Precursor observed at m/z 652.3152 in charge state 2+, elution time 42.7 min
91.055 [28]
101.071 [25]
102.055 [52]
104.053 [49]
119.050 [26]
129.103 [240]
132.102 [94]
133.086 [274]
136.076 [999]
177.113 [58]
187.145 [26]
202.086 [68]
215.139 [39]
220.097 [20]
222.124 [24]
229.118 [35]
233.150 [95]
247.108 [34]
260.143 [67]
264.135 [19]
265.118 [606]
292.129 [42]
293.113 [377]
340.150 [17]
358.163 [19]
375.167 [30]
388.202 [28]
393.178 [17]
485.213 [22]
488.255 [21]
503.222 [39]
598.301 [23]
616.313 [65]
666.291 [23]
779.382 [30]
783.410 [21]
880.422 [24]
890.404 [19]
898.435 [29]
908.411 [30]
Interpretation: YEIDMKQYTL - 0.99
Elemental formula: C59H90N12O19S
Monoisotopic mass: 1302.6166 Da
Protein: Citron Rho-interacting kinase (CIT, O14578)
Location: 1752-1761
Species: Homo sapiens
Precursor neutral mass: 1302.616 Da
Order taken from the database: Y1-E2, M5-Q7
Interpreted peaks:
91.055 [28] <?>
101.071 [25] <immonium Q>
102.055 [52] <immonium E>
104.053 [49] <immonium M>
119.050 [26] <?>
129.103 [240] <?>
132.102 [94] <y1>
133.086 [274] <?>
136.076 [999] <immonium Y>
177.113 [58] <?>
187.145 [26] <?>
202.086 [68] <?>
215.139 [39] <y2-H2O>
220.097 [20] <?>
222.124 [24] <?>
229.118 [35] <internal ID>
233.150 [95] <y2>
247.108 [34] <?>
260.143 [67] <internal MK>
264.135 [19] <internal QY-CO>
265.118 [606] <a2>
292.129 [42] <internal QY>
293.113 [377] <b2>
340.150 [17] <internal EID-H2O>
358.163 [19] <internal EID>
375.167 [30] <internal DMK>
388.202 [28] <internal MKQ>
393.178 [17] <internal QYT>
485.213 [22] <?>
488.255 [21] <internal IDMK>
503.222 [39] <?>
598.301 [23] <?>
616.313 [65] <?>
666.291 [23] <?>
779.382 [30] <?>
783.410 [21] <y6>
880.422 [24] <y7-H2O>
890.404 [19] <b7-H2O>
898.435 [29] <y7>
908.411 [30] <b7>

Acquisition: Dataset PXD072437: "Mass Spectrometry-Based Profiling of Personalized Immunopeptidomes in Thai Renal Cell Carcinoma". Taxon: Homo sapiens. Tissue pulverised and lysed; HLA class I complexes immunopurified with W6/32 antibody on Protein G; peptides eluted in 10% acetic acid; offline RP-HPLC into 11 pooled fractions; nano LC-MS/MS on Q Exactive, label-free. Conditions of this sample: material: kidney tumour tissue; clinical group: renal cell carcinoma; extract: HLA class I immunopeptides (W6/32 immunoprecipitation); fraction: 5. The peptides under study were measured in the absence of a protease digestion step. Acquisition was done on Q Exactive HF.